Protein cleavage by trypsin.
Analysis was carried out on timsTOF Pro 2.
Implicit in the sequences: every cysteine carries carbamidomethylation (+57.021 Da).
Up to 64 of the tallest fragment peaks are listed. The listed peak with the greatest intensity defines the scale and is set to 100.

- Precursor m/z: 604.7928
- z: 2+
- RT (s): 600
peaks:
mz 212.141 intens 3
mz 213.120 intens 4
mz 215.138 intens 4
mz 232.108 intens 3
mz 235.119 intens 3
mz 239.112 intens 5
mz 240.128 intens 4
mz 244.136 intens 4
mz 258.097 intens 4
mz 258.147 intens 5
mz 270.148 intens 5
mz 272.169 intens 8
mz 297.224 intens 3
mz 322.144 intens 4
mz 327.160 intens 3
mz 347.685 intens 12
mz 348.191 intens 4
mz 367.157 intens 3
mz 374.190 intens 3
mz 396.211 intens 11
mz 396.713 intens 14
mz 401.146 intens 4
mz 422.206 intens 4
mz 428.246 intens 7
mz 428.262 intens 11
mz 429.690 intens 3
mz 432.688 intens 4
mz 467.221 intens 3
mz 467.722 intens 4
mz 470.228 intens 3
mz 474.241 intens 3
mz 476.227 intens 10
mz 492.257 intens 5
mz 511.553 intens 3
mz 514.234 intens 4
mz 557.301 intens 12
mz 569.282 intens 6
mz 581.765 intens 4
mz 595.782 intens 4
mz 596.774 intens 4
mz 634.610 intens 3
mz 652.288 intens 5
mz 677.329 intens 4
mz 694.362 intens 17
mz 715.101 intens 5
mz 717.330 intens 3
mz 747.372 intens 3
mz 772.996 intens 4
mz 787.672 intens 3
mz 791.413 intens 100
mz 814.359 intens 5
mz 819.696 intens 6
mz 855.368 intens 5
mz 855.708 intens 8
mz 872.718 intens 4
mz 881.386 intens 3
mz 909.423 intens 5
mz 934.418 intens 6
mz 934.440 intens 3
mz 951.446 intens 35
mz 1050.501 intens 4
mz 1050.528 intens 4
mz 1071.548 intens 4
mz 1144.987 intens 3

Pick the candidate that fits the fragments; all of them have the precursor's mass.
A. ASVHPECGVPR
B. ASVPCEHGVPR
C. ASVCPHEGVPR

Option C. Ion types: b and y; matched: 9 for A, 9 for B and 13 for C.

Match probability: 0.99
Labelled peaks:
- PH internal, 235.119
- b3, 258.147
- y5-H2O++, 270.148
- y2, 272.169
- y6++, 347.685
- y7++, 396.211
- y4, 428.262
- y8-H2O++, 467.221
- y8-H2O++ M+1, 467.722
- y8++, 476.227
- y5, 557.301
- y10++, 569.282
- precursor-H2O++, 595.782
- b6, 652.288
- y6-NH3, 677.329
- y6, 694.362
- y7, 791.413
- y8-NH3, 934.418
- y8, 951.446
- y9, 1050.528